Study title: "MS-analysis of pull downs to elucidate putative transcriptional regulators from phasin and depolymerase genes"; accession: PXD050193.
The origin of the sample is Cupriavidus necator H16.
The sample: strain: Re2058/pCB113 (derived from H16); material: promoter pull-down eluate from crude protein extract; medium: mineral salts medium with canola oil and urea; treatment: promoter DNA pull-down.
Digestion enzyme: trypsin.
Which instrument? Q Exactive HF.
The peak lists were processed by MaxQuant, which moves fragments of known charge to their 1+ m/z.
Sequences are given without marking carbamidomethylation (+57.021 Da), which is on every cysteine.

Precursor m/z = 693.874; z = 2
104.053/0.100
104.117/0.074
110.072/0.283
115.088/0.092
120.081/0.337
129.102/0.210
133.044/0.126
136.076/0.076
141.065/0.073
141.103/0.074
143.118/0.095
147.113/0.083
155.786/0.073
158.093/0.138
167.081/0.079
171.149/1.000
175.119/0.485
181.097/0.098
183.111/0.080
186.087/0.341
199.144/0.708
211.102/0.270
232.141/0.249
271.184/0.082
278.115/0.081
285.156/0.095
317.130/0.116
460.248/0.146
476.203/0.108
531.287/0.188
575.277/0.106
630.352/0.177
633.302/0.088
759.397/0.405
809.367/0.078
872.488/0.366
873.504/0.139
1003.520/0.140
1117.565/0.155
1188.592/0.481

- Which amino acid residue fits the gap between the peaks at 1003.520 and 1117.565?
  The observed gap, 114.045, agrees with the residue mass of asparagine (N), 114.043.

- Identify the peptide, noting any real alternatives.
  VVANMLEVAGVER (secure, 99%)

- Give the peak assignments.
  171.15 (a2); 199.14 (b2); 175.12 (y1); 1188.59 (y11); 759.40 (y7); 872.49 (y8); 186.09 (internal AN); 531.29 (y5); 630.35 (y6); 1117.57 (y10); 460.25 (y4); 1003.52 (y9); 158.09 (y1-NH3); 104.05 (M immonium); 285.16 (internal VAN)

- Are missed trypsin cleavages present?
  Count: 0.

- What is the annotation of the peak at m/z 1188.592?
  The signal at m/z 1188.592 is annotated y11: the last 11 residues (ANMLEVAGVER), charge 1+.